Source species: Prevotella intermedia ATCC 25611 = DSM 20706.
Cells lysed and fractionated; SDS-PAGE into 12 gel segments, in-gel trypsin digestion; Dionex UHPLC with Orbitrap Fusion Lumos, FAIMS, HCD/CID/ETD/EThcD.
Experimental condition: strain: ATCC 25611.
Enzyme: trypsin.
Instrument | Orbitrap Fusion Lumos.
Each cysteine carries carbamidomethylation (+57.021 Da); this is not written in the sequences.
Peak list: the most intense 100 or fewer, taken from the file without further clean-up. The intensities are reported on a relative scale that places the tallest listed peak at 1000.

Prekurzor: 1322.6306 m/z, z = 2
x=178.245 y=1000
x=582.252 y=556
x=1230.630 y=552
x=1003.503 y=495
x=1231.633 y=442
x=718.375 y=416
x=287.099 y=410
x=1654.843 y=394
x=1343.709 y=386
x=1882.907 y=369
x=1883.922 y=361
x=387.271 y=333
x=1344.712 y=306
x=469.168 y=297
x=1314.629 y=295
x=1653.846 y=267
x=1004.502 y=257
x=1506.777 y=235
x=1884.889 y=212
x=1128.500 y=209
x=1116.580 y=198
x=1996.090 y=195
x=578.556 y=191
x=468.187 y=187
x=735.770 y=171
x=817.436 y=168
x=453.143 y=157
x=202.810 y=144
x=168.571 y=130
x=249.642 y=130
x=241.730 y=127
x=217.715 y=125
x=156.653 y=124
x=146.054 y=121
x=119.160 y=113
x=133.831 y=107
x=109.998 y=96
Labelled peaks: 387.271 y3; 718.375 y6; 817.436 y7; 1003.503 y9; 1116.580 y10; 1230.630 y11; 1343.709 y12; 1506.777 y13; 1653.846 y14; 1882.907 y17; 468.187 b5-H2O; 469.168 b5-NH3; 582.252 b6-NH3; 287.099 int DGN; 1004.502 y9+i; 1231.633 y11+i; 1344.712 y12+i; 1654.843 y14+i; 1883.922 y17+i
Candidates:
  QADGNLYGGDFYINLGEVSEDVLR (high, 90%)
Chemical formula: C116H174N30O41
Neutral mass: 2643.247 Da
Stretches of unproven order: Q1-Y7, G8-D10, G16-E17, S19-D21, V22-R24